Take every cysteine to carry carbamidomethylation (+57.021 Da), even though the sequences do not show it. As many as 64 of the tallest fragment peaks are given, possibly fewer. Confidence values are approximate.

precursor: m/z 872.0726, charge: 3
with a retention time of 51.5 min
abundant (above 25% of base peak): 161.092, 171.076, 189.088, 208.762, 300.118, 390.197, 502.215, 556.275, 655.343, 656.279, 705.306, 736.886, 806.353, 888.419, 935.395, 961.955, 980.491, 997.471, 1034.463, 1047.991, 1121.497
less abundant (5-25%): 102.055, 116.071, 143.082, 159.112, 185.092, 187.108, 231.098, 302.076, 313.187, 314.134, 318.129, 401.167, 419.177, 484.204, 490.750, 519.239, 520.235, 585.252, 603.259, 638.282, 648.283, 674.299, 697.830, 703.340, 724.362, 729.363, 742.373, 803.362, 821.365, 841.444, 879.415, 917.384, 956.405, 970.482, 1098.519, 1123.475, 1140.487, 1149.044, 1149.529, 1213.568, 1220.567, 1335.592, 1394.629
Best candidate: STETTTAFPSKQDVSVETGEENEK
Match probability: 0.99
PTMs: none
Formula: C108H172N28O47
Theoretical neutral mass: 2613.1930 Da
Intensity explained: 73%
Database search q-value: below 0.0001
Residues the ladder does not order: S1-T2, P9-Q12, N22-K24
Fragment matches:
1121.497 → y10
888.419 → y16++
935.395 → y8
806.353 → y7
705.306 → y6
961.955 → y17++
1034.463 → y9
300.118 → b3-H2O
655.343 → int PSKQDV
171.076 → b2-H2O
556.275 → int PSKQD
502.215 → b5-H2O
189.088 → b2
997.471 → y18++
390.197 → y3
1047.991 → y19++
161.092 → a2
313.187 → int PSK
674.299 → b7-H2O
1098.519 → y20++
603.259 → b6-H2O
821.365 → b8-H2O
519.239 → y4
917.384 → y8-H2O
1149.044 → y21++
401.167 → b4-H2O
419.177 → b4
187.108 → int VS
1213.568 → y22++
1335.592 → y12
231.098 → int TE
1220.567 → y11
185.092 → int PS
648.283 → y5
318.129 → b3
697.830 → b13++
102.055 → imm E
879.415 → y16-H2O++
159.112 → int VS-CO

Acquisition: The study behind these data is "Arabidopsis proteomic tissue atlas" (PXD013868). This sample is of Arabidopsis thaliana origin. Cleavage enzyme: trypsin. The fragmentation method was HCD, and the measurements were made on Q Exactive HF.